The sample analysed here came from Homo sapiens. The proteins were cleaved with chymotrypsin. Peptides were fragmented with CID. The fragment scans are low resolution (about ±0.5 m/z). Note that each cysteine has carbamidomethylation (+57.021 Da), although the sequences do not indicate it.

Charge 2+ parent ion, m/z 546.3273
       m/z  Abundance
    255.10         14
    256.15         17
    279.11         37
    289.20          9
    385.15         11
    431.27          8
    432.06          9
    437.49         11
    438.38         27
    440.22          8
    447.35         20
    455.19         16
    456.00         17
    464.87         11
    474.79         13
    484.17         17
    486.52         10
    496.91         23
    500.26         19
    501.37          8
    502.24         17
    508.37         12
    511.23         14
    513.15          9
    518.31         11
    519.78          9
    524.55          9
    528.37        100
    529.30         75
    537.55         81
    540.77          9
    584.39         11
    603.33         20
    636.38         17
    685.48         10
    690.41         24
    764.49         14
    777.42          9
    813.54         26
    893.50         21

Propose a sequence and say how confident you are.
VVEKKTKPY [0.99]

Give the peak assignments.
[(279.11, "y2"), (438.38, "b4-H2O or y7-H2O++"), (496.91, "y8++"), (508.37, "y4"), (537.55, "prec-H2O++"), (584.39, "b5"), (636.38, "y5"), (685.48, "b6"), (764.49, "y6"), (813.54, "b7"), (893.50, "y7")]

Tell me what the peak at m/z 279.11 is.
What appears at m/z 279.11 is y2, namely the last 2 residues (PY), charge 1+.